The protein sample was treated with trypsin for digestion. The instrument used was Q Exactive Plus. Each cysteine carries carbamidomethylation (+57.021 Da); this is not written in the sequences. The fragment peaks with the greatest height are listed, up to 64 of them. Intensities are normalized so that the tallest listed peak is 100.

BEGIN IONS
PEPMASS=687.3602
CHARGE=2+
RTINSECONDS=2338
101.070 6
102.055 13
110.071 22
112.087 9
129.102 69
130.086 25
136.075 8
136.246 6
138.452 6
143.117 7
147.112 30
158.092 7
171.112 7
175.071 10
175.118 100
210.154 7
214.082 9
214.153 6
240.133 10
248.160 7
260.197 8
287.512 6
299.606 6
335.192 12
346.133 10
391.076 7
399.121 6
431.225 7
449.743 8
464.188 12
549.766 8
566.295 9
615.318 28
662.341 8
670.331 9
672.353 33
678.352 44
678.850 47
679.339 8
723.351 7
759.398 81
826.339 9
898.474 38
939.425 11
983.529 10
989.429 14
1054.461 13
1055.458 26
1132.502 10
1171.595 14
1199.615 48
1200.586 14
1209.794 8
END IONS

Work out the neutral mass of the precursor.
Mass (neutral) 1372.706 Da, computed as (m/z − 1.00728) × 2.

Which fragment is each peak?
102.055 imm. E, 112.087 imm. R-NH3, 158.092 y1-NH3+, 175.071 b2+, 175.118 y1+, 214.082 b3-H2O+, 346.133 b4+, 449.743 y8-NH3++, 615.318 b6+, 662.341 y6+, 678.352 prec-H2O++, 678.850 prec-NH3++, 759.398 y7+, 898.474 y8-NH3+, 983.529 b10+, 1199.615 b12+

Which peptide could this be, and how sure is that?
{"SSGNIRPLSASER": 0.99}